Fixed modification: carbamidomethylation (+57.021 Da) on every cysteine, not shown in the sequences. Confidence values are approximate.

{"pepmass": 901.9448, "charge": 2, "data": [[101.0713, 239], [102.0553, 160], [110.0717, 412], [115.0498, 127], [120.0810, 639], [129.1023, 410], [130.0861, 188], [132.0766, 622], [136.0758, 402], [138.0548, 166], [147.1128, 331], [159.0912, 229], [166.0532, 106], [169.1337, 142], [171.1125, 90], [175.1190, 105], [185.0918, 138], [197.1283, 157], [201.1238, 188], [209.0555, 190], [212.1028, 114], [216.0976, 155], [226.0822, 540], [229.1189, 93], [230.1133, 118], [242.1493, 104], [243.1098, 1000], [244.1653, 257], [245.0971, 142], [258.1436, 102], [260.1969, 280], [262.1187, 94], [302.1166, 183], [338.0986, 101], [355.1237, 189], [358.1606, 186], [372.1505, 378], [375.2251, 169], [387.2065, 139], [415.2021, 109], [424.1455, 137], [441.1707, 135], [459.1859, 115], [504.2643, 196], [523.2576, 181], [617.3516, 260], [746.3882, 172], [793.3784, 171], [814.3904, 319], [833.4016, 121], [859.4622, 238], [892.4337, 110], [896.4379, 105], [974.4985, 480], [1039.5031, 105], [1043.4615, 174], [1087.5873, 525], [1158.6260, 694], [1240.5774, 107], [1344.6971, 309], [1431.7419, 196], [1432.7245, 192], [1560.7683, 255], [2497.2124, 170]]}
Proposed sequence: NQESWALDLELEDLK (firm, 99%)
Mods: none | Formula: C79H123N19O29 | Calculated monoisotopic mass: 1801.8734 Da | Share of listed intensity explained: 55% | Bonds covered: 13 of 14 | From protein: Otolith matrix protein 1 (otomp, Q0VIL3) | Protein positions: 252-266 | Taxon: Danio rerio | Observed mass: 1801.875 Da
Explained peaks: {"101.0713": "imm Q", "102.0553": "imm E", "129.1023": "y1-H2O", "130.0861": "y1-NH3", "147.1128": "y1", "159.0912": "imm W", "201.1238": "internal-LD-CO", "226.0822": "b2-NH3", "229.1189": "internal-LD", "243.1098": "b2", "260.1969": "y2", "355.1237": "b3-NH3", "358.1606": "internal-DLE", "372.1505": "b3", "375.2251": "y3", "441.1707": "b4-H2O", "459.1859": "b4", "504.2643": "y4", "617.3516": "y5", "746.3882": "y6", "859.4622": "y7", "974.4985": "y8", "1039.5031": "b9-H2O", "1087.5873": "y9", "1158.6260": "y10", "1344.6971": "y11", "1431.7419": "y12", "1560.7683": "y13"}

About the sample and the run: This one is from Danio rerio. Peptides were generated by digestion with trypsin. Which instrument? Q Exactive. Where isotope peaks gave a fragment's charge, it was converted to its singly charged m/z.